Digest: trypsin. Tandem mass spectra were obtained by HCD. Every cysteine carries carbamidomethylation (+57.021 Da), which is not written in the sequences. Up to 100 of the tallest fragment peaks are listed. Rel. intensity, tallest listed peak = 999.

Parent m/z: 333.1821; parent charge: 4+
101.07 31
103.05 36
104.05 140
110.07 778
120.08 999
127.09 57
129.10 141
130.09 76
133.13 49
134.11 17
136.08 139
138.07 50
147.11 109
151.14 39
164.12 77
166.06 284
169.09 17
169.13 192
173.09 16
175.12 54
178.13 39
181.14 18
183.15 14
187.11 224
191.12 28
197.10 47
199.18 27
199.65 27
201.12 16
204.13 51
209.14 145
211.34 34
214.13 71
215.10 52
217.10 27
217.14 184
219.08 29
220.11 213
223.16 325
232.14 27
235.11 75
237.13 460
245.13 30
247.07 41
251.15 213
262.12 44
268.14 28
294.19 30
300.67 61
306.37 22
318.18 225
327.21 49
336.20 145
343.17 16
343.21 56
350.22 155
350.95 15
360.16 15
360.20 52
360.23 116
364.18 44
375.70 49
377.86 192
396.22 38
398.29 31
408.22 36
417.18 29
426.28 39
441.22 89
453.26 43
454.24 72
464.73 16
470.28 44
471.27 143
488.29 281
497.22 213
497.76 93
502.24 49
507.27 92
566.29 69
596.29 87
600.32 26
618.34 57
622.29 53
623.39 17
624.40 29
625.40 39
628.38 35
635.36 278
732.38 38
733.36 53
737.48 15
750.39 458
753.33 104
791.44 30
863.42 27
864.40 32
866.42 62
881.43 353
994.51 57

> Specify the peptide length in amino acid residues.
It contains 11 residues.

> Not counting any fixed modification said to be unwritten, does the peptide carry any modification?
Negative.

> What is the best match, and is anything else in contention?
VVHIMDFQRGK, almost certain, 99%

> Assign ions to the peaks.
| m/z | ion |
|---|---|
| 120.08 | Imm-F |
| 110.07 | Imm-H |
| 237.13 | int(VH) |
| 750.39 | y6 |
| 881.43 | y7 |
| 223.16 | int(HI-CO) |
| 488.29 | y4 |
| 635.36 | y5 |
| 318.18 | y5++ |
| 187.11 | y2-NH3 |
| 497.22 | int(HIMD) |
| 251.15 | int(HI) |
| 377.86 | y9+++ |
| 217.14 | int(IM-CO) |
| 350.22 | int(VHI) |
| 336.20 | b3 |
| 209.14 | int(VH-CO) |
| 471.27 | y4-NH3 |
| 129.10 | y1-H2O |
| 104.05 | Imm-M |
| 360.23 | y3 |
| 147.11 | y1 |
| 497.76 | y8++ |
| 441.22 | y7++ |
| 130.09 | y1-NH3 |
| 214.13 | int(RG) |
| 566.29 | y9++ |
| 994.51 | y8 |
| 618.34 | y5-NH3 |
| 343.21 | y3-NH3 |
| 733.36 | y6-NH3 |
| 204.13 | y2 |
| 375.70 | y6++ |
| 470.28 | y4-H2O |
| 247.07 | int(MD) |
| 732.38 | y6-H2O |
| 864.40 | y7-NH3 |
| 101.07 | Imm-Q |
| 245.13 | int(IM) |
| 219.08 | int(MD-CO) |
| 863.42 | y7-H2O |
| 360.16 | int(IMD) |

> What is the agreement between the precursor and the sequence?
Theoretical m/z = 333.1829, thus error = -2.3 ppm.

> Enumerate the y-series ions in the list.
y1, y2, y3, y4, y5, y6, y7, y8 and y9.